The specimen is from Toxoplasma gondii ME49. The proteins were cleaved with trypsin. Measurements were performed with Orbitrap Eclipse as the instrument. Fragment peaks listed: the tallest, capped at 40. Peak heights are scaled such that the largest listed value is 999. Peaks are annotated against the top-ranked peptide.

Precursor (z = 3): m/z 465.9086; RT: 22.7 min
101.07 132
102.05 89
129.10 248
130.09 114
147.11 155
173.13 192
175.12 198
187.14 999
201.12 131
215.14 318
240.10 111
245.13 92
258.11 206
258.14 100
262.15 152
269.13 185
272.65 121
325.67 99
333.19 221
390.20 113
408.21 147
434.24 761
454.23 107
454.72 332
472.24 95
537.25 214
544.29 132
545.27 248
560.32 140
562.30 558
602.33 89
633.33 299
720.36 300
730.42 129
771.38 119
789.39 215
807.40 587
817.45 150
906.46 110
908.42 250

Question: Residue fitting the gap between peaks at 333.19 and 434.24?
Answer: The step is 101.05; threonine (T) has residue mass 101.05 and matches it.

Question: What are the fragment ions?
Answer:
175.12  y(1)
262.15  y(2)
333.19  y(3)
434.24  y(4)
562.30  y(5)
633.33  y(6)
720.36  y(7)
807.40  y(8)
906.46  y(9)
215.14  b(2)
245.13  y(2)-NH3
544.29  y(5)-H2O
545.27  y(5)-NH3
272.65  y(5)-H2O 2+
789.39  y(8)-H2O
472.24  b(5)-H2O
187.14  a(2)
173.13  int. LS-CO
201.12  int. LS
101.07  imm. Q

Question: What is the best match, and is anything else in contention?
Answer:
  TLSSTVSSAQTASR, firm

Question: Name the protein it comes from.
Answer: Uncharacterized protein (TGME49_230850, A0A125YFA7), residues 87 to 100.

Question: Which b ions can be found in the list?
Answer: b2.

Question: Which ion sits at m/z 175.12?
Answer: The ion y(1) gives the peak at m/z 175.12; it corresponds to the last residue (R), charge 1+.

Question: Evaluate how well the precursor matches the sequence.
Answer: Since the calculated m/z is 465.9073, the error works out to +2.7 ppm.